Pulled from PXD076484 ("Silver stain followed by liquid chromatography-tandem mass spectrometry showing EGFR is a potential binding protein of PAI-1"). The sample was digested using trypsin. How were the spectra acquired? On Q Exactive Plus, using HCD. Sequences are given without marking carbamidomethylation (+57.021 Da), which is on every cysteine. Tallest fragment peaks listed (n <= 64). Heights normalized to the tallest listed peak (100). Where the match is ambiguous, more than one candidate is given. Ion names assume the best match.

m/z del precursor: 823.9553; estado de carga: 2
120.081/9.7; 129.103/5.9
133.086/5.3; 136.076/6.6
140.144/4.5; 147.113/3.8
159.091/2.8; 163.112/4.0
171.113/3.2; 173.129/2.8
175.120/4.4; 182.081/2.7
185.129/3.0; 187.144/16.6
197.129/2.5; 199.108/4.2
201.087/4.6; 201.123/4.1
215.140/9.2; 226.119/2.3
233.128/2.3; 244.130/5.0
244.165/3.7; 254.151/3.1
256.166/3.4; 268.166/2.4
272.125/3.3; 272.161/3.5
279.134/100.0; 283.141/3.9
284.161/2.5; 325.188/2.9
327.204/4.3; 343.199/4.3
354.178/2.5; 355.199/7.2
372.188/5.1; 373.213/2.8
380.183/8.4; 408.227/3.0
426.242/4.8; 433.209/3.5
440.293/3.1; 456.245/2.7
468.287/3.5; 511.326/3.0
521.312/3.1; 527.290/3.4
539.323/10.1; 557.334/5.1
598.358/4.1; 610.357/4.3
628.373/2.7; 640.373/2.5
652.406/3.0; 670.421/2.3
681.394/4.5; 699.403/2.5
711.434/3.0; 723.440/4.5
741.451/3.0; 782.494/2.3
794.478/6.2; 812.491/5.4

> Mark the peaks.
182.081 y1; 279.134 y2; 380.183 y3; 215.140 b2; 373.213 b4; 557.334 b6; 670.421 b7; 741.451 b8; 812.491 b9; 433.209 y4-H2O; 197.129 b2-H2O; 284.161 b3-H2O; 355.199 b4-H2O; 468.287 b5-H2O; 539.323 b6-H2O; 652.406 b7-H2O; 723.440 b8-H2O; 794.478 b9-H2O; 187.144 a2; 171.113 internal TP-CO; 173.129 internal IS-CO; 185.129 internal AL; 199.108 internal TP; 201.087 internal AE; 201.123 internal IS; 226.119 internal AAT-H2O; 244.130 internal AAT; 254.151 internal ISA-H2O; 256.166 internal ALA; 272.125 internal AEA; 272.161 internal ISA; 327.204 internal AIAA; 343.199 internal SALA; 136.076 immonium Y

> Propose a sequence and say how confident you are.
TISALAIAALAEAATPY
Assignment confidence: 99%

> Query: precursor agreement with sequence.
The mass error is +2.0 ppm, as the calculated m/z is 823.9536.

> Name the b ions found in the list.
b2, b4, b6, b7, b8 and b9.

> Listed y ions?
y1, y2 and y3.

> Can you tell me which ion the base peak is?
The ion y2 gives the peak at m/z 279.134; it corresponds to the last 2 residues (PY), charge 1+.